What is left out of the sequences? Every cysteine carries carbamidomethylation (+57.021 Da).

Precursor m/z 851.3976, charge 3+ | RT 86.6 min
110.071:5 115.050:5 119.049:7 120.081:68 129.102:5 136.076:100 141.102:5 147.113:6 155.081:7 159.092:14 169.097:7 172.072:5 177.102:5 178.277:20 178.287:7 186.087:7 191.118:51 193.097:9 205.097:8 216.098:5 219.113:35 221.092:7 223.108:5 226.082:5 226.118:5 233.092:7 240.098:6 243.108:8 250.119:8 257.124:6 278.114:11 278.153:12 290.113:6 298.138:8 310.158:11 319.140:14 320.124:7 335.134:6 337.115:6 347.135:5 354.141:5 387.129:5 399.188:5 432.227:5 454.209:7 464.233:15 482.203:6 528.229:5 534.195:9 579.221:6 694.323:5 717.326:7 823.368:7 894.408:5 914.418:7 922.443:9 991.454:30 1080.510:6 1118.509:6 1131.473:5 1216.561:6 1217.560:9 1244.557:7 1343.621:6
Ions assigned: 147.113 [y1], 278.153 [y2], 464.233 [y3], 694.323 [y5], 823.368 [y6], 894.408 [y7], 991.454 [y8], 219.113 [b2], 129.102 [y1-H2O], 191.118 [a2], 298.138 [internal PAE], 399.188 [internal PAET], 528.229 [internal PAETE], 110.071 [imm(H)], 120.081 [imm(F)], 159.092 [imm(W)]
Match: AFVSTSFHK(bio)CGLPAETEWMK 40%; or other 60%
Neutral mass: 2551.171 Da

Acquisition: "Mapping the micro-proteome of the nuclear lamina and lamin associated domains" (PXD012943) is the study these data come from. Biological source: Mus musculus. The proteins were cleaved with trypsin. Run on LTQ Orbitrap, fragmented with HCD.